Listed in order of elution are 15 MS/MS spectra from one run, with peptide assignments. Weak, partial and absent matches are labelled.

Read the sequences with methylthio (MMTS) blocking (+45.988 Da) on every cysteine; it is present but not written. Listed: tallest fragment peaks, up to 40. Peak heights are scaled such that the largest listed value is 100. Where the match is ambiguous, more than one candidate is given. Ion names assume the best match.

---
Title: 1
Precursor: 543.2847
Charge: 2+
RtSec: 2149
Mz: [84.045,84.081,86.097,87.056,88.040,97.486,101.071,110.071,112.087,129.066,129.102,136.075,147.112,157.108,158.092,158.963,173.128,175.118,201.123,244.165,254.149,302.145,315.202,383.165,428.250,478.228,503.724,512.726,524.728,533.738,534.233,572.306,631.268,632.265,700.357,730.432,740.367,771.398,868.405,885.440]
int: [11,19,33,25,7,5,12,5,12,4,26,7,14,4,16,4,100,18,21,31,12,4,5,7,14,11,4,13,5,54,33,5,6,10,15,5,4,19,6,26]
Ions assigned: y1 +K (147.112), y2 +P (244.165), y3 +A (315.202), y5 +EQ (572.306), y6 +Q (700.357), y7 +A (771.398), y8 +N (885.440), b2 +SL (201.123), y1-H2O (129.102), a2 (173.128), imm(E-H2O) (84.045), imm(K-NH3) (84.081), imm(L/I) (86.097), imm(N) (87.056), imm(Q) (101.071)
Likeliest peptide: SLNAQEQAPK (99%)

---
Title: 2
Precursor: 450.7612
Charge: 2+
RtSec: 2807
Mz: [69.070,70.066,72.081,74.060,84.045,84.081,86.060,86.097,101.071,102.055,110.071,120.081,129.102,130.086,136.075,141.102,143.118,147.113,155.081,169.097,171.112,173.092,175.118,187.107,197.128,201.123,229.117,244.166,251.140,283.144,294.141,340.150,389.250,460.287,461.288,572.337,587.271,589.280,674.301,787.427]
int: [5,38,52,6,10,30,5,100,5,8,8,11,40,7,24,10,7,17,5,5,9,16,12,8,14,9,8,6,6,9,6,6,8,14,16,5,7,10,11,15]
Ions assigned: y1 +K (147.113), y2 +P (244.166), y5 +LNT (572.337), y8 +GSA (787.427), b2 +IG (171.112), y1-H2O (129.102), y1-NH3 (130.086), a2 (143.118), imm(P) (70.066), imm(T) (74.060), imm(K-NH3) (84.081), imm(L/I) (86.097)
Likeliest peptide: IGSALNTPK (95%) or LSGAPQVTK (5%)
Another sequence also explains some of the peaks.

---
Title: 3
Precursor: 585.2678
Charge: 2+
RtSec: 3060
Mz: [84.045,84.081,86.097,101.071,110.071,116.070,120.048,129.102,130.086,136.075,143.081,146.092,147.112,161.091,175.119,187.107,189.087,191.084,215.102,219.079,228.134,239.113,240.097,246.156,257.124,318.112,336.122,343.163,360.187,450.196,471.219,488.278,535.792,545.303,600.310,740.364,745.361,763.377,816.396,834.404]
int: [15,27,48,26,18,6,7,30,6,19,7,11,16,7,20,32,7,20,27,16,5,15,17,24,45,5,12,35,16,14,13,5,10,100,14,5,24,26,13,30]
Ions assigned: nothing assigned
Likeliest peptide: no peptide assigned

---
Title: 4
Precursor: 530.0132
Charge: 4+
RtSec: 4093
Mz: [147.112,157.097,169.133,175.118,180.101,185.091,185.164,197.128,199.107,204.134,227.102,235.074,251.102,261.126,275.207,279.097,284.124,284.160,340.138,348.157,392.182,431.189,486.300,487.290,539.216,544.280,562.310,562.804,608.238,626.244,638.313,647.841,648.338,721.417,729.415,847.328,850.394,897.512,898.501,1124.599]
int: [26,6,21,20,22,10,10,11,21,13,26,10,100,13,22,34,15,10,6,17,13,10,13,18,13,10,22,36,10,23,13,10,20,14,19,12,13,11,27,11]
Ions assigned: nothing assigned
Likeliest peptide: no peptide assigned

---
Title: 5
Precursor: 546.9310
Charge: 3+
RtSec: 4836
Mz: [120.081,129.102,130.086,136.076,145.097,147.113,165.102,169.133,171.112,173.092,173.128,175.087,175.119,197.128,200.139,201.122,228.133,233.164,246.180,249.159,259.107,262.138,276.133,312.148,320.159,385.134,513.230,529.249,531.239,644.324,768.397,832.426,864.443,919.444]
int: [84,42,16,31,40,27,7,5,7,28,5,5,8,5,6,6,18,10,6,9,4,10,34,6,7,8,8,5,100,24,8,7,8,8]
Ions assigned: nothing assigned
Likeliest peptide: no confident match

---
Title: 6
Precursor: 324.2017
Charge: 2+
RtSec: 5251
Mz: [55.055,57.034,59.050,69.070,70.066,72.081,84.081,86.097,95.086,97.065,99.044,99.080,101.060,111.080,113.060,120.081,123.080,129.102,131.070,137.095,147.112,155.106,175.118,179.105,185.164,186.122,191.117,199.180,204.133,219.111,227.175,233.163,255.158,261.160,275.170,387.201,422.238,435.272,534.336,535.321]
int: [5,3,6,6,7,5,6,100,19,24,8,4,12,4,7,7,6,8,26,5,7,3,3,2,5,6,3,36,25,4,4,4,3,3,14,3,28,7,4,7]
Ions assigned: nothing assigned
Likeliest peptide: no confident match

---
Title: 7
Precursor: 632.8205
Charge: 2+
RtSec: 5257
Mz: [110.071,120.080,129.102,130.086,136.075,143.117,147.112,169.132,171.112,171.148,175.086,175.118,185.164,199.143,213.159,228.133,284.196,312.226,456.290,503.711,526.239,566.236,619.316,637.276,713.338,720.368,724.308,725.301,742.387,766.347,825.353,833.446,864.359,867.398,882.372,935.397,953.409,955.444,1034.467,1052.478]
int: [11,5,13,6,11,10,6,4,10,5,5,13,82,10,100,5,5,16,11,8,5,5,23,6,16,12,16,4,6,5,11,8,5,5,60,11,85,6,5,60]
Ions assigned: nothing assigned
Likeliest peptide: unidentified

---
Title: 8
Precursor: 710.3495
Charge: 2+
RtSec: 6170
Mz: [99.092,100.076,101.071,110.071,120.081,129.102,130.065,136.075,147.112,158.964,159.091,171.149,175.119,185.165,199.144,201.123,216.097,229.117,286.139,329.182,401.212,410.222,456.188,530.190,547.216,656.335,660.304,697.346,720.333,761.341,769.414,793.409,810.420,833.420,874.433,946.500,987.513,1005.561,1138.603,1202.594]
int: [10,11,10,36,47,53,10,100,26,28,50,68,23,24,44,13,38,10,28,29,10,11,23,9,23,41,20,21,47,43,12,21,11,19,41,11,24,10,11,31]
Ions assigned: y1 +K (147.112), y6 (720.333), y7 +L (833.420), y8 +I (946.500), y1-H2O (129.102), y6-CH4SO (656.335), b4-H2O (456.188), imm(W) (159.091)
Likeliest peptide: DATWILPNNTM[Oxidation]K (80%)

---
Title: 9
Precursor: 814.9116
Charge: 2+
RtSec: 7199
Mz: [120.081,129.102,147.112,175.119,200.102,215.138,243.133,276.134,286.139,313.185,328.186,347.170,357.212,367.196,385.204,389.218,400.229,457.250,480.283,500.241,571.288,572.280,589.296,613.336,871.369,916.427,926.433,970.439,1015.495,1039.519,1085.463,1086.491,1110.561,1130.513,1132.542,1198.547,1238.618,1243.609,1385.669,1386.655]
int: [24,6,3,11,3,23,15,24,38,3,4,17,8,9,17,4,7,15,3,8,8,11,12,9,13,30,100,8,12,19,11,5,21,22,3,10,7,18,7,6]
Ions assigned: nothing assigned
Likeliest peptide: no reliable match

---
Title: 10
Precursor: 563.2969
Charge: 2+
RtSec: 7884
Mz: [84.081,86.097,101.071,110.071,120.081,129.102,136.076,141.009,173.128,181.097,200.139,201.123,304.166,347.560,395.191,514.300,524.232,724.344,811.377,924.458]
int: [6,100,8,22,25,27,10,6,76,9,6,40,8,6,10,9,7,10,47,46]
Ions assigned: nothing assigned
Likeliest peptide: unassigned

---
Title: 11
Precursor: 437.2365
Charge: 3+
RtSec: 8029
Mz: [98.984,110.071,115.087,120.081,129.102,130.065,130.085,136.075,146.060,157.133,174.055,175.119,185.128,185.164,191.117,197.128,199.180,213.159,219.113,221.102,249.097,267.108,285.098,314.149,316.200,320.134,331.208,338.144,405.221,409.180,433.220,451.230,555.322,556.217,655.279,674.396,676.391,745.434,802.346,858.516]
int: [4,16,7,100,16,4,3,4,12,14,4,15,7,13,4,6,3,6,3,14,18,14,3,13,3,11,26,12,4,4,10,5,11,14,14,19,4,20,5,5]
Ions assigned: nothing assigned
Likeliest peptide: unassigned

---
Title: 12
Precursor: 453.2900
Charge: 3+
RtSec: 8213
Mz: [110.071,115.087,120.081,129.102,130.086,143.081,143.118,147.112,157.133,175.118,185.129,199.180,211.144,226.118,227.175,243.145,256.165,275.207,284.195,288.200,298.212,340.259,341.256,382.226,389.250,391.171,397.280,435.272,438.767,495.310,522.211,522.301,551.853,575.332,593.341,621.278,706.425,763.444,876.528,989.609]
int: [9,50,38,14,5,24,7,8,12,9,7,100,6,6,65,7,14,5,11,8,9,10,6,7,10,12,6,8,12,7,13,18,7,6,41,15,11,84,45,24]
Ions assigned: y1 +K (147.112), y2 +K (275.207), y3 +N (389.250), y5 +GF (593.341), y6 +L (706.425), y7 +G (763.444), y7++ (382.226), y8 +I (876.528), y8++ (438.767), y9 +L (989.609), y9++ (495.310), y10++ +I (551.853), b2 +AA (143.081), b3 +I (256.165), y1-H2O (129.102), y1-NH3 (130.086), a2 (115.087), internal AI-CO (157.133), internal AI (185.129), internal II-CO (199.180), internal II (227.175), internal NK (243.145), internal LIG (284.195), internal AII (298.212), internal IIL (340.259), internal ILIG (397.280), imm(F) (120.081)
Likeliest peptide: AAIILIGLGFNKK (99%)

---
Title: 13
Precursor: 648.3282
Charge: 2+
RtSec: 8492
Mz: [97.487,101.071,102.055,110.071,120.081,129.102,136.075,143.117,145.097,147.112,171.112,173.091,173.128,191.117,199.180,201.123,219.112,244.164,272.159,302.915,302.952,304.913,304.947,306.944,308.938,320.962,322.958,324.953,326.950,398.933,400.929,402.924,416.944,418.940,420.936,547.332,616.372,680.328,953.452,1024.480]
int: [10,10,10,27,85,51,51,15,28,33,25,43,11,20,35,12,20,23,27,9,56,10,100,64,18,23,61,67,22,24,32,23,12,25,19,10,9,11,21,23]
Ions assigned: y1 +K (147.112), y2 +P (244.164), y9 (953.452), b2 +TA (173.091), b3 +V (272.159), y1-H2O (129.102), a2 (145.097), imm(F) (120.081)
Likeliest peptide: TAVACSLFGGVPK (90%)

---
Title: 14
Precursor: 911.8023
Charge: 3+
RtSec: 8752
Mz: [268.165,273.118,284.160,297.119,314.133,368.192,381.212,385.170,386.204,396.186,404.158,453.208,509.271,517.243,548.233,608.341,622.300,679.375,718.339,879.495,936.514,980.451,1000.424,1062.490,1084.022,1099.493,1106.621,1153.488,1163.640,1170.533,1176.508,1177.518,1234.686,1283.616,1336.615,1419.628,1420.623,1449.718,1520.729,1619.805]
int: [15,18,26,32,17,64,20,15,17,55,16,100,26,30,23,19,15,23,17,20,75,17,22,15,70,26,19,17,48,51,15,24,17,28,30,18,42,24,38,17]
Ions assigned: nothing assigned
Likeliest peptide: unknown

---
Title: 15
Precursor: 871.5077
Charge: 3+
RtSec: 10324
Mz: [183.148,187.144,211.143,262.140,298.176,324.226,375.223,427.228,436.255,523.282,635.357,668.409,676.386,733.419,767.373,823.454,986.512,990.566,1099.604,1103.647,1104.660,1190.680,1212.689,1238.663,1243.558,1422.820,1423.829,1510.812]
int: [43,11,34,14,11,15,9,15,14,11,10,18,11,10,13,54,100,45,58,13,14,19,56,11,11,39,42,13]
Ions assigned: y2 +DK (262.140), y3 +L (375.223), y6 +STL (676.386), y7 +F (823.454), y8 +Y (986.512), y9 +L (1099.604), y10 +L (1212.689), y12 +PI (1422.820), b6 (668.409), b10 (990.566), b11 +I (1103.647), b12 +S (1190.680), b13-H2O++ (635.357), internal PI-CO (183.148), internal PI (211.143), internal ISP (298.176), internal PIL (324.226), internal NIQA (427.228), internal PPGAI (436.255), internal PPGAIS (523.282), b11 isotope (1104.660), y12 isotope (1423.829)
Likeliest peptide: LKNIQAPPGAISPILLYFSTLLDK (90%)

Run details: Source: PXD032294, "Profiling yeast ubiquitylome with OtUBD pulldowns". The sample is from Saccharomyces cerevisiae. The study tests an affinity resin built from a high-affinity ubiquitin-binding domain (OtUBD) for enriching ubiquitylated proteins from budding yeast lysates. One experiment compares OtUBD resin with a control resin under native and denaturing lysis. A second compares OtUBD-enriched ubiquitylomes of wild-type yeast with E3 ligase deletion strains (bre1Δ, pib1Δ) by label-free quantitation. Experimental condition: material: whole cell lysate, affinity pulldown eluate; medium: YPD; time: mid-exponential phase. The digestion used trypsin. The instrument was Q Exactive.